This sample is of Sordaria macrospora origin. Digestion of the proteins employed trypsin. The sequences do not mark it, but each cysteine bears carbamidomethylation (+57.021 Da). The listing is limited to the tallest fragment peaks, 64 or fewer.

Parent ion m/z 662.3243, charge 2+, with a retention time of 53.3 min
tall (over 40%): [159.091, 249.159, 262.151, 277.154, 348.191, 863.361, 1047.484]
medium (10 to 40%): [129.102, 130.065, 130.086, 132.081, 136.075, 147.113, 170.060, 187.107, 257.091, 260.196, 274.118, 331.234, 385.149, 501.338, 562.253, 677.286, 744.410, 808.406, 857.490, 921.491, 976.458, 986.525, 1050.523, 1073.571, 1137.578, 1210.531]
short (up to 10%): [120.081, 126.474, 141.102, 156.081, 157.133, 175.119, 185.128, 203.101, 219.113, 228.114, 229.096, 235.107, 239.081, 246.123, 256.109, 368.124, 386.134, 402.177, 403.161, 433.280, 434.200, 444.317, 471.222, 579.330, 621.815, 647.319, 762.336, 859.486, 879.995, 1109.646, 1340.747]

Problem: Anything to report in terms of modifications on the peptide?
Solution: Yes, it carries oxidation on M5.

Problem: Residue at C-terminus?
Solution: That is lysine (K).

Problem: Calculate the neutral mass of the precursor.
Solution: Neutral mass: 1322.634 Da; formula: (m/z − 1.00728) × 2.

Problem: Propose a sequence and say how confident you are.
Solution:
  WSELM[Oxidation]CGLALK (high, 99%)

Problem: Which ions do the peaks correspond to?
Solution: 129.10 (y(1)-H2O), 130.09 (y(1)-NH3), 147.11 (y(1)), 159.09 (imm. W), 246.12 (a(2)), 256.11 (b(2)-H2O), 260.20 (y(2)), 274.12 (b(2)), 331.23 (y(3)), 385.15 (b(3)-H2O), 402.18 (internal CGLA), 403.16 (b(3)), 444.32 (y(4)), 501.34 (y(5)), 744.41 (y(7)-CH4SO), 808.41 (y(7)), 857.49 (y(8)-CH4SO), 921.49 (y(8)), 1050.52 (y(9)), 1073.57 (y(10)-CH4SO)

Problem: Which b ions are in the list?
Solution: b2 and b3.

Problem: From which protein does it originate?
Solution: T-complex protein 1 subunit gamma (SMACR_02519, A0A8S8ZL63), residues 167 to 177.

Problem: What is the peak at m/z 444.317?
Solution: The ion y(4) gives the peak at m/z 444.317; it corresponds to the last 4 residues (LALK), charge 1+.

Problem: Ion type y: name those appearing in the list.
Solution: y1, y2, y3, y4, y5, y7, y8 and y9.